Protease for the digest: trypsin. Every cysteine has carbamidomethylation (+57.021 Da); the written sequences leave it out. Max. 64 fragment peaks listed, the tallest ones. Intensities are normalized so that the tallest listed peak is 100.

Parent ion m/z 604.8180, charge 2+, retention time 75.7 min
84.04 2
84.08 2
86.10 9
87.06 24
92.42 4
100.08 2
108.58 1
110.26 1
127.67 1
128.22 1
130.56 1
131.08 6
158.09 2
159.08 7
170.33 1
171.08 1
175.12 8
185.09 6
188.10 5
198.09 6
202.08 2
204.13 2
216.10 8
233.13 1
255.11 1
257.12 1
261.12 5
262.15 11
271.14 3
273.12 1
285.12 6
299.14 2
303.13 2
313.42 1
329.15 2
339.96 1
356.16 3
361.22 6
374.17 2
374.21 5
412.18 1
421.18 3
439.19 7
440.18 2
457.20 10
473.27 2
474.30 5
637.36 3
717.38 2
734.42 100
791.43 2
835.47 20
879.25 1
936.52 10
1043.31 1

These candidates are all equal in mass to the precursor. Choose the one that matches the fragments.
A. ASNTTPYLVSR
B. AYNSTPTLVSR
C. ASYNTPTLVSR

It's A: ASNTTPYLVSR.

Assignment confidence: 99%
Ion assignments: y6 = 734.42 | immonium N = 87.06 | y7 = 835.47 | y2 = 262.15 | y8 = 936.52 | b5-H2O = 457.20 | immonium L/I = 86.10 | internal-NT = 216.10 | y1 = 175.12 | b2 = 159.08 | a2 = 131.08 | y3 = 361.22 | internal-SNT-H2O = 285.12 | internal-NT-H2O = 198.09 | internal-PY = 261.12 | internal-PYL = 374.21 | y4 = 474.30 | internal-NT-CO = 188.10 | b4-H2O = 356.16 | y5 = 637.36 | internal-SN = 202.08 | b4 = 374.17 | y1-NH3 = 158.09 | y6-NH3 = 717.38 | internal-SNT = 303.13 | b3-H2O = 255.11 | internal-PY-CO = 233.13 | b3 = 273.12